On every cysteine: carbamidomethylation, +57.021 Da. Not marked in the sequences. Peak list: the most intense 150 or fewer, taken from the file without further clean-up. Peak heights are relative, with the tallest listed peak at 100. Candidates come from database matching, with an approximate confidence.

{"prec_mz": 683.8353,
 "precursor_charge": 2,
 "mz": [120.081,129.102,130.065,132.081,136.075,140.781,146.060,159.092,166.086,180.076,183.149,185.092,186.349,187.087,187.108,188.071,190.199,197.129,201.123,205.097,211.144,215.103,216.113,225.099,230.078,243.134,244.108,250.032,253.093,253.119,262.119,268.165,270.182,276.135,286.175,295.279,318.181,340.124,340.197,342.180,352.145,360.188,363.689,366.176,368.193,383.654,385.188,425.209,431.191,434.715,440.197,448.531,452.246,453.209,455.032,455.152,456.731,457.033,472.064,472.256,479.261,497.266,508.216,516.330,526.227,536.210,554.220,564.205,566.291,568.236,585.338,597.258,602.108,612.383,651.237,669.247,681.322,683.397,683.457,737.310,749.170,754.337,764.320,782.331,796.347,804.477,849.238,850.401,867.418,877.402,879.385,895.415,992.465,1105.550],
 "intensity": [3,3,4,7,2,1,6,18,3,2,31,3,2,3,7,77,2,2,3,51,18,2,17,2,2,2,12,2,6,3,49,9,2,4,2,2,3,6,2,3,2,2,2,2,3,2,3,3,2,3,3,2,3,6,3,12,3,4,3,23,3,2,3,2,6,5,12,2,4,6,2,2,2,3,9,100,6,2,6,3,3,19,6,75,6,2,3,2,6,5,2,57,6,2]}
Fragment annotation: [(159.092, "immonium W"), (183.149, "LP-CO internal"), (187.087, "y1-H2O"), (187.108, "a2"), (205.097, "y1"), (211.144, "LP internal"), (215.103, "b2"), (225.099, "SH internal"), (244.108, "y2-H2O"), (253.093, "HD internal"), (262.119, "y2"), (268.165, "PIG internal"), (340.124, "DSH internal"), (366.176, "HDI internal"), (453.209, "SHDI internal"), (455.152, "DSHD internal"), (472.256, "y4"), (479.261, "HDIL internal"), (526.227, "a5"), (536.210, "b5-H2O"), (554.220, "b5"), (585.338, "y5"), (651.237, "b6-H2O"), (669.247, "b6"), (754.337, "a7"), (764.320, "b7-H2O"), (782.331, "b7"), (867.418, "a8"), (877.402, "b8-H2O"), (895.415, "b8"), (992.465, "b9"), (1105.550, "b10")]
Best match: DVDSHDILPIGW
Confidence in the match: near certain, 99%
PTMs: none | Theoretical neutral mass: 1365.6565 Da | Intensity explained: 68% | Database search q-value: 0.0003 | Source protein: Protein lin-61 (lin-61, B2D6M2) | Species: Caenorhabditis elegans | Measured neutral mass: 1365.656 Da | Order not fixed by the main ion series: D1-V2, D3-H5

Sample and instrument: The biological source of the sample is Caenorhabditis elegans. Conditions of this sample: strain: syp-4::ha(ie29); gfp::cosa-1(meIs8); genotype: HA-tagged SYP-4, GFP-tagged COSA-1; material: meiotic nuclei from germline; time: young adult (48 hours after L1); medium: peptone-enriched nematode growth medium with E. coli OP50; treatment: bait: anti-HA antibody (SYP-4::HA); extract: anti-HA immunoprecipitation, in-gel digestion. The proteins underwent chymotrypsin digestion.